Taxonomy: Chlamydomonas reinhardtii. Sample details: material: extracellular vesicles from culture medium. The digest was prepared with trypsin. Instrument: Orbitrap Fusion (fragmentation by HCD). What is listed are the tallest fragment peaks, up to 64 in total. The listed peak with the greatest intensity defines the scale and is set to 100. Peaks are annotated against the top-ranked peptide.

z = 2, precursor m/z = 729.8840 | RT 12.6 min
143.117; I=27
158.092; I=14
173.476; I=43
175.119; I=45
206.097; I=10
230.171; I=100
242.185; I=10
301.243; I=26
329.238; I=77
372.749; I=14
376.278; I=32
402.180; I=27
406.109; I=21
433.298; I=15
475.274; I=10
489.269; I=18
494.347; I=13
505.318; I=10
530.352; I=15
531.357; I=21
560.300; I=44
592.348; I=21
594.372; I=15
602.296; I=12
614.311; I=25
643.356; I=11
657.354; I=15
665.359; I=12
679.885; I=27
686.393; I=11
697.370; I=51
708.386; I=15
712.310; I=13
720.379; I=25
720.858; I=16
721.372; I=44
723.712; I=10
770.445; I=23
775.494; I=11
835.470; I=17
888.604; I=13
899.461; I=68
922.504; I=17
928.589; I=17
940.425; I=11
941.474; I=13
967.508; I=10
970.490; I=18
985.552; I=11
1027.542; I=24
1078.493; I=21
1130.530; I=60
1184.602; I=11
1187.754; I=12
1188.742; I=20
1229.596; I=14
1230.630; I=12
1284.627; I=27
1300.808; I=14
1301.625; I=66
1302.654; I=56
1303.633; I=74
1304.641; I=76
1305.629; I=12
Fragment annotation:
158.092: y_1-NH3
175.119: y_1
230.171: tag ion
301.243: a_1
329.238: b_1
489.269: b_2
560.300: b_3
657.354: b_4
721.372: precursor-NH3++
770.445: b_5
899.461: y_7
970.490: y_8
1027.542: b_7
1130.530: y_9
1284.627: b_9
Candidates:
1) [TMT6plex]-VC[Carbamidomethyl]APIEQQER (0.99)
Error: +2.4 ppm
Matched intensity: 37%
Cleavages seen: 7 of 9
Protein match: FAD-binding PCMH-type domain-containing protein (CHLRE_03g177600v5, A0A2K3DXI0)
Organism: Chlamydomonas reinhardtii
Precursor neutral mass: 1457.753 Da